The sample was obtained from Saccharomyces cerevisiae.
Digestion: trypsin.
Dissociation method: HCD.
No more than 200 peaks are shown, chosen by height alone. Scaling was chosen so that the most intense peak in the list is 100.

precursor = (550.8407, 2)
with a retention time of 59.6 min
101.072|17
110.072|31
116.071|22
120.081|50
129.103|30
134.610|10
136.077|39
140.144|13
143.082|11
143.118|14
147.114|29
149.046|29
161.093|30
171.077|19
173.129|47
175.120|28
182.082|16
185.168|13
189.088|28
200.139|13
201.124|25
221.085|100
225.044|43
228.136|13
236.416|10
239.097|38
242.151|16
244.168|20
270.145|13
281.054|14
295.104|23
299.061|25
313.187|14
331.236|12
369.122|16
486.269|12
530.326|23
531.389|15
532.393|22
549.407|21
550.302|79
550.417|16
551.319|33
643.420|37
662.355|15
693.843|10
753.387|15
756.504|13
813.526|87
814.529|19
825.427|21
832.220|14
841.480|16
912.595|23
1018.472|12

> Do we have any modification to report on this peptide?
None.

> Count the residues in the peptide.
Length: 11 residues.

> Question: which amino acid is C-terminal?
Lysine, written K.

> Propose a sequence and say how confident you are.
{"STVGLLAQLAK": 0.99}

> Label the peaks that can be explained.
147.114 (y1 +K) | 331.236 (y3 +LA) | 643.420 (y6 +LAQ) | 756.504 (y7 +L) | 813.526 (y8 +G) | 912.595 (y9 +V) | 189.088 (b2 +ST) | 129.103 (y1-H2O) | 200.139 (y2-H2O) | 201.124 (y2-NH3) | 171.077 (b2-H2O) | 270.145 (b3-H2O) | 161.093 (a2) | 313.187 (internal LAQ) | 101.072 (imm(Q)) | 814.529 (y8 isotope)